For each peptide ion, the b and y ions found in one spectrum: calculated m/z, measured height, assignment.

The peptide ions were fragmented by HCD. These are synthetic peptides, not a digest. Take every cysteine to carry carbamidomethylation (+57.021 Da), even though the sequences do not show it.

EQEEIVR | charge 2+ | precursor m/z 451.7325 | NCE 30
175.119 34 y1
258.108 9 b2
274.187 90 y2
323.182 1 y5(2+)
387.271 55 y3
516.314 54 y4
645.357 100 y5
773.415 2 y6

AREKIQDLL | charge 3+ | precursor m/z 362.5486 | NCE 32
132.102 100 y1
228.146 15 b2
357.188 36 b3
363.716 12 b6(2+)
421.230 22 b7(2+)
485.283 43 b4
598.367 27 b5
726.426 30 b6
841.453 15 b7

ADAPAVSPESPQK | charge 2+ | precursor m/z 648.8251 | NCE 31
147.113 9 y1
187.071 17 b2
258.108 13 b3
275.171 2 y2
372.224 44 y3
459.256 25 y4
520.275 84 y10(2+)
525.267 8 b6
555.793 13 y11(2+)
588.299 4 y5
612.299 5 b7
685.352 67 y6
709.352 2 b8
772.384 100 y7
871.452 46 y8
942.489 27 y9
1039.542 29 y10

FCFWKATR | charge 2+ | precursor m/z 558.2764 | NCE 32
175.119 10 y1
238.153 1 y4(2+)
276.167 7 y2
308.106 55 b2
331.193 4 y5(2+)
347.204 28 y3
404.727 19 y6(2+)
455.175 13 b3
475.299 46 y4
484.742 63 y7(2+)
641.254 3 b4
661.378 66 y5
769.349 1 b5
808.446 100 y6
840.386 1 b6
941.434 1 b7
968.477 16 y7

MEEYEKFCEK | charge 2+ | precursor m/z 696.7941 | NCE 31
147.113 21 y1
261.090 100 b2
276.155 11 y2
390.133 51 b3
436.186 41 y3
502.231 15 y7(2+)
553.196 3 b4
566.753 38 y8(2+)
583.254 57 y4
631.274 38 y9(2+)
682.239 3 b5
711.349 50 y5
840.392 53 y6
957.402 7 b7
1003.455 67 y7
1117.433 3 b8
1132.498 64 y8
1246.475 5 b9
1261.541 27 y9

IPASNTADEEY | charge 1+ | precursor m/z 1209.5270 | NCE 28
182.081 2 y1
211.144 13 b2
282.181 7 b3
311.124 2 y2
369.213 9 b4
440.166 2 y3
483.256 31 b5
555.193 2 y4
584.304 36 b6
626.230 2 y5
655.341 35 b7
727.278 7 y6
770.368 100 b8
841.321 7 y7
899.411 64 b9
928.353 11 y8
999.390 4 y9
1028.453 92 b10
1096.443 75 y10

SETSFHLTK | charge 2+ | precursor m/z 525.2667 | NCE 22
147.113 8 y1
217.082 57 b2
248.160 13 y2
318.130 10 b3
361.245 8 y3
405.162 1 b4
417.229 46 y7(2+)
481.751 10 y8(2+)
498.303 7 y4
645.372 13 y5
689.289 7 b6
732.404 32 y6
802.373 12 b7
833.452 100 y7
903.421 11 b8
962.494 1 y8

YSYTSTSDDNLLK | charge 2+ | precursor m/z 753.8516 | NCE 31
147.113 16 y1
251.103 54 b2
260.197 16 y2
373.281 8 y3
414.166 3 b3
487.324 24 y4
515.214 7 b4
602.351 22 y5
717.378 14 y6
804.410 39 y7
905.457 46 y8
992.490 96 y9
1020.379 1 b9
1093.537 100 y10
1134.422 1 b10
1247.506 2 b11
1256.600 28 y11
1343.633 20 y12

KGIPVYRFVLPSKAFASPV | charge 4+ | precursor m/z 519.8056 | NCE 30
118.086 1 y1
186.124 2 b2
215.139 100 y2
272.169 1 b7(3+)
299.208 18 b3
302.171 4 y3
396.261 1 b4
407.750 1 b7(2+)
424.261 1 b11(3+)
452.250 1 y9(2+)
481.285 3 b8(2+)
495.329 1 b5
519.649 2 b14(3+)
530.819 16 b9(2+)
558.327 1 y11(2+)
560.987 1 y15(3+)
568.671 1 b15(3+)
587.361 29 b10(2+)
592.350 6 b16(3+)
593.338 1 y16(3+)
621.361 11 b17(3+)
635.887 4 b11(2+)
679.403 11 b12(2+)
743.451 3 b13(2+)
778.969 6 b14(2+)
814.493 6 b7
888.022 1 b16(2+)
903.493 1 y9
1060.630 2 b9
1173.714 3 b10

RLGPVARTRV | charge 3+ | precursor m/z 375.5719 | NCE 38
118.086 7 y1
212.637 2 b4(2+)
270.192 4 b2
274.187 1 y2
301.690 1 y5(2+)
327.214 100 b3
375.235 9 y3
375.740 3 b7(2+)
424.267 3 b4
426.264 3 b8(2+)
428.262 6 y8(2+)
484.804 4 y9(2+)
523.335 6 b5
594.372 3 b6
855.516 1 y8

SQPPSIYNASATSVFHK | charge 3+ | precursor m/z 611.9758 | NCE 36
147.113 39 y1
216.098 100 b2
284.172 29 y2
359.698 2 y6(2+)
431.240 22 y3
530.309 9 y4
617.341 18 y5
718.388 22 y6
761.388 8 y14(2+)
789.425 17 y7
809.915 40 y15(2+)
876.457 19 y8
947.495 12 y9
1061.537 9 y10
1224.601 13 y11
1337.685 4 y12
1521.770 2 y14

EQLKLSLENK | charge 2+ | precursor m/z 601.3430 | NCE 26
147.113 30 y1
258.108 70 b2
261.156 100 y2
371.193 22 b3
390.198 19 y3
416.250 3 y7(2+)
472.792 22 y8(2+)
499.287 6 b4
503.282 15 y4
536.822 26 y9(2+)
590.314 80 y5
612.372 19 b5
699.404 6 b6
703.398 91 y6
812.488 8 b7
831.493 75 y7
941.530 32 b8
944.578 81 y8
1055.573 15 b9

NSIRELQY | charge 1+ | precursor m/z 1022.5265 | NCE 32
202.082 41 b2
310.140 13 y2
315.166 43 b3
471.267 67 b4
552.266 6 y4
600.310 44 b5
708.367 25 y5
713.394 35 b6
821.452 16 y6
841.453 100 b7
908.484 10 y7

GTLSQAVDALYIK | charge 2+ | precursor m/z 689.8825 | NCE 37
147.113 56 y1
159.076 38 b2
260.197 60 y2
272.160 17 b3
359.193 19 b4
423.260 98 y3
536.344 33 y4
607.381 59 y5
657.357 6 b7
722.408 64 y6
821.477 62 y7
892.514 100 y8
1020.572 18 y9
1107.604 60 y10
1220.688 5 y11